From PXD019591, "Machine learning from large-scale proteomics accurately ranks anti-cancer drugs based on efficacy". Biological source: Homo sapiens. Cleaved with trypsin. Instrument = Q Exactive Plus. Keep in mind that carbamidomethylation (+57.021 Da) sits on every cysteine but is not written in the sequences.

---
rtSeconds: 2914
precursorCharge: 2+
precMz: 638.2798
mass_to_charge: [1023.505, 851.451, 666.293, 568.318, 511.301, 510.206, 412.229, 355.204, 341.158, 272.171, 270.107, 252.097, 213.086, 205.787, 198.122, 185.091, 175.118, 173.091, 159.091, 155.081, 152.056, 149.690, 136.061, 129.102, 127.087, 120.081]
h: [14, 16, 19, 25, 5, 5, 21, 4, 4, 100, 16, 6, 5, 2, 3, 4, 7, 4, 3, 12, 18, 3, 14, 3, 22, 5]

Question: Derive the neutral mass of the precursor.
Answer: Multiplying (m/z − 1.00728) by 2 gives a neutral mass of 1274.545 Da.

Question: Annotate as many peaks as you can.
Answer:
ion	m/z
a2	127.087
b2	155.081
imm. W	159.091
y1	175.118
int(PD-CO)	185.091
int(PD)	213.086
b3-H2O	252.097
b3	270.107
y2	272.171
int(GPW)	341.158
y3-H3PO4	355.204
y4-H3PO4	412.229
y4	510.206
y5-H3PO4	511.301
y6-H3PO4	568.318
y6	666.293
y8-H3PO4	851.451
y10-H3PO4	1023.505

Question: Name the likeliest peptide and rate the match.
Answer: GPDGPWGVGT[Phospho]PR
How sure: very strong, 99%

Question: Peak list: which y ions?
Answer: y1, y2, y4 and y6.

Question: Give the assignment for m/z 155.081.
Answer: The ion b2 gives the peak at m/z 155.081; it corresponds to the first 2 residues (GP), charge 1+.